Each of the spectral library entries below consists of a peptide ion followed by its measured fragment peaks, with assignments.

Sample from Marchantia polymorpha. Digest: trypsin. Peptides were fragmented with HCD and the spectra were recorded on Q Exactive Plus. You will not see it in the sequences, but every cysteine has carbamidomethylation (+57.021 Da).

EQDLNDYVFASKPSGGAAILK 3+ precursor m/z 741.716
101.071 54 Q immonium
102.055 210 a1+
120.081 161 F immonium
129.065 405 internal GA
129.102 537 y1-H2O+
130.086 111 y1-NH3+
136.075 168 Y immonium
147.076 153
147.112 232 y1+
175.118 88
190.052 143
195.076 70
198.123 59 internal SK-H2O
201.123 165 internal DL-CO
212.102 173
216.134 218 internal SK
223.070 88
229.117 85 internal DL
230.076 100 internal ND
240.097 713 b2-H2O+
241.080 92 b2-NH3+
258.105 114 b2+
260.196 225 y2+
279.096 57 internal DY
338.097 112
343.162 82 internal DLN
355.123 931 b3-H2O+
373.134 82 b3+
378.165 69 internal DYV
393.139 204 internal NDY
407.242 84 y9++
423.186 55
440.214 133
441.207 102 internal PSGGAA
458.183 67 internal DLND
468.205 119 b4-H2O+
471.293 79 y10++
492.206 108 internal NDYV
550.328 137 y12++
554.294 80
623.857 405 y13++
624.334 598
652.355 70
653.356 81
673.393 235 y14++
697.273 96 b6-H2O+
716.425 67 y8+
754.924 204 y15++
812.436 334 y16++
813.479 999 y9+
860.948 95 y17-NH3++
861.467 79
869.459 521 y17++
874.431 56
875.436 81
926.001 140 y18++
934.496 206
941.575 112 y10+
975.010 78 y19-NH3++
983.516 274 y19++
1028.606 210 y11+
1099.642 183 y12+
1246.704 272 y13+
1345.771 66 y14+
Reliability: confident

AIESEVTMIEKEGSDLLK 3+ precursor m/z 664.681
102.055 78 E immonium
120.080 201
129.102 167 y1-H2O+
130.064 31
130.086 80 y1-NH3+
136.075 51
143.117 41
147.112 145 y1+
157.133 999 a2+
171.112 48
173.127 41 internal VT-CO
185.112 32
185.128 370 b2+
199.070 46 internal ES-H2O
199.180 31
201.122 243 internal VT
215.138 41
217.081 66 internal ES
219.148 35
226.117 45
229.117 364 internal EV
233.094 31 internal TM
242.148 59
247.144 32
260.196 58 y2+
314.170 38 b3+
328.112 83 internal ESE-H2O
328.185 170
346.121 71 internal ESE
372.223 195
373.277 42 y3+
417.195 53 internal SEVT
477.225 55
510.215 32
528.226 37
552.311 44
564.319 54
566.315 36 y10++
570.321 250
631.834 64 y11++
632.352 82 y6+
659.267 40
669.387 86
682.356 114 y12++
731.887 101 y13++
743.392 33 y7-H2O+
761.395 58 y7+
782.466 72
796.412 48 y14++
834.389 48
839.928 188 y15++
853.512 116
889.487 82 y8+
895.448 112 y16-H2O++
895.938 74 y16-NH3++
904.448 327 y16++
921.417 49
1000.575 185
1018.537 148 y9+
1068.486 42
1131.621 104 y10+
1262.644 59
1363.694 98 y12+
1364.716 36
Reliability: confident

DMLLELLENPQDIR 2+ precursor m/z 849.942
101.071 153 Q immonium
102.055 179 E immonium
104.053 210 M immonium
109.391 135
118.557 126
118.586 112
120.081 874
127.017 122
129.102 439
130.065 173
136.075 532
143.117 127
147.113 263
159.091 156
173.126 173
175.118 477 y1+
183.147 174
200.139 143
201.123 141 internal DI-CO
215.138 320 internal LE-CO
219.080 253 a2+
228.133 133
229.117 220 internal DI
233.165 117
243.133 334 internal LE
247.074 999 b2+
266.462 136
288.202 518 y2+
331.197 126
356.219 301 internal LLE
358.160 126
360.157 730 b3+
448.223 114
450.218 112
473.242 273 b4+
519.247 127
533.746 161
536.751 264
602.285 361 b5+
628.341 794 y5+
675.800 146
676.346 145
715.367 378 b6+
742.386 551 y6+
773.372 165
858.495 130
871.427 901 y7+
891.453 132
892.465 141
957.491 172 b8+
958.445 148
984.512 831 y8+
985.504 325
1018.492 169
1022.500 158
1066.497 207
1072.490 635
1097.585 554 y9+
1198.603 145
1226.626 656 y10+
1227.609 432
1244.580 173
1272.616 173
1339.697 157 y11+
Reliability: confident

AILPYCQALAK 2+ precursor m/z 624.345
101.071 77 Q immonium
102.055 45
105.609 49
110.071 33
120.081 98
129.102 143 y1-H2O+
130.065 28
130.086 65 y1-NH3+
136.075 124 Y immonium
147.112 140 y1+
157.133 676 a2+
175.119 99
183.112 30
183.149 43 internal LP-CO
185.128 999 b2+
185.164 39
198.088 51
200.138 43 y2-H2O+
201.123 38 y2-NH3+
210.024 47
211.144 38 internal LP
216.097 47
218.149 102 y2+
232.140 63
233.127 124 internal PY-CO
239.094 35
253.189 44
261.122 67 internal PY
298.212 96 b3+
313.187 51 internal QAL
329.192 52
384.221 30 internal QALA
402.269 46 y4+
421.151 48 internal PYC
428.138 113
428.259 62
446.151 59
473.217 29 internal CQAL
475.740 999 y8++
522.799 38
530.327 36 y5+
532.282 246 y9++
543.286 52
549.211 49 internal PYCQ
560.353 29
620.244 107 internal PYCQA
642.351 43
650.354 51
687.414 216
688.414 309
690.357 218 y6+
705.330 37
733.331 125 internal PYCQAL
749.413 33
750.420 38
800.494 37
801.499 96
804.359 73
853.420 214 y7+
863.496 42
934.534 47
950.473 953 y8+
1063.559 123 y9+
1064.549 49
Reliability: confident

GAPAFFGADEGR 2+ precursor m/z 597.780
101.071 94 a2+
102.041 34
102.055 33 E immonium
115.087 75
120.081 216 F immonium
129.065 55 b2+
129.102 98
136.075 724
141.091 29
141.102 464 internal AP-CO
143.118 49
147.113 67
158.092 31 y1-NH3+
169.097 880 internal AP
169.111 38
175.071 40
175.118 147 y1+
185.054 27
186.123 80
201.086 30
201.123 40
205.097 28 internal FG
226.117 247 b3+
232.140 169 y2+
249.159 609
256.091 32
267.148 70
269.160 61 a4+
277.154 105
288.169 36
297.155 146 b4+
307.143 209
316.165 354 internal PAF
334.176 79
361.181 301 y3+
368.157 31
373.186 53
376.170 28 y7++
399.201 49
408.137 34
416.225 76 a5+
418.173 57
435.238 108
436.184 70
444.225 77 b5+
463.233 56 internal PAFF
476.207 65 y4+
529.309 27
533.750 527 y10++
547.245 95 y5+
551.212 124
587.237 28 y6-NH3+
591.295 32 b6+
604.266 868 y6+
612.229 33
714.272 185
751.335 999 y7+
861.343 79
898.402 926 y8+
918.364 647
969.438 442 y9+
1066.484 81 y10+
1081.422 243
1082.411 63
Reliability: confident

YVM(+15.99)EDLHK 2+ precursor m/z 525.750
102.055 39 E immonium
104.053 22 M immonium
110.072 130 H immonium
113.071 23
119.049 22
120.081 82
129.102 95 y1-H2O+
130.086 74 y1-NH3+
131.082 35
136.076 998 Y immonium
147.044 17
147.113 129 y1+
156.077 23
159.076 33
166.086 33
175.119 19
190.123 21
235.144 999 a2+
244.166 40
247.111 23 internal VM(+15.99)
248.161 26
251.151 44 internal LH
263.139 198 b2+
266.161 78 y2-H2O+
277.085 28 internal M(+15.99)E
284.172 165 y2+
303.177 104
353.679 18
362.685 54 y6-CH4SO++
392.111 55 internal M(+15.99)ED
394.684 97 y6++
397.256 96 y3+
410.173 54 b3+
412.218 52 y7-CH4SO++
435.213 17 y7-H2O++
444.218 117 y7++
482.262 50
484.744 17
485.234 36
493.752 47 precursor-CH4SO++
495.217 25 internal EDLH
505.193 23 internal M(+15.99)EDL
512.284 64 y4+
517.235 24 precursor-NH3++
533.280 21
550.261 23
576.271 20
578.260 47
596.266 28
614.260 37
623.314 43 y5-H2O+
641.325 133 y5+
642.246 61
654.246 27 b5+
660.266 35
697.342 33
706.351 33
724.362 323 y6-CH4SO+
741.325 18
770.348 59 y6-H2O+
788.360 486 y6+
816.415 17
823.431 65 y7-CH4SO+
887.428 82 y7+
Reliability: confident